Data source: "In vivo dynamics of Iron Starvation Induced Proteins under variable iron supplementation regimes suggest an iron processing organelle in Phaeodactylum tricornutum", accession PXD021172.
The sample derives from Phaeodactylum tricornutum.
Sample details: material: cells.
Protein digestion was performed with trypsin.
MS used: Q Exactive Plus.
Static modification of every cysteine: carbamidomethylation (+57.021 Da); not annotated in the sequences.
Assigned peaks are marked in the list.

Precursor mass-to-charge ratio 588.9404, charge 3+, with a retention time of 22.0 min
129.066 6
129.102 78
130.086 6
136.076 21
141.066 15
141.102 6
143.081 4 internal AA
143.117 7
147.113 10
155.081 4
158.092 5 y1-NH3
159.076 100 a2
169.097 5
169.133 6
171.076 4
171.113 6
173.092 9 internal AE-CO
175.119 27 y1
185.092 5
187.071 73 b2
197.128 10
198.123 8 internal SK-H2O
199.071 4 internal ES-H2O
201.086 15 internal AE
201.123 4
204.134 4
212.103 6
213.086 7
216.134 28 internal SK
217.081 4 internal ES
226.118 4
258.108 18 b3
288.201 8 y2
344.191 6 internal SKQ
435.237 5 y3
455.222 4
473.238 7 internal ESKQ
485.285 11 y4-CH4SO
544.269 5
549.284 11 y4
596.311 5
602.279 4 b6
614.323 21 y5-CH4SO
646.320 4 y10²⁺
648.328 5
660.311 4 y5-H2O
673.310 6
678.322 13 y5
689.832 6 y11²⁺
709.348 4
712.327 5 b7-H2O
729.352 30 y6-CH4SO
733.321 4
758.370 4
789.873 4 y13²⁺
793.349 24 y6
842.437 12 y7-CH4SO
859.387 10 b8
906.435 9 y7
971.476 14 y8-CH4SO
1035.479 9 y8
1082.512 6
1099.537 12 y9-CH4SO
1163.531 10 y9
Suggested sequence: DAAESKQELDENM[Oxidation]IR
Match confidence: 0.99
PTMs: oxidation on M13 | Calculated monoisotopic mass: 1763.7996 Da | Matched intensity: 67% | Organism: Phaeodactylum tricornutum | Precursor neutral mass: 1763.799 Da | Order not shown by the fragments: D1-A2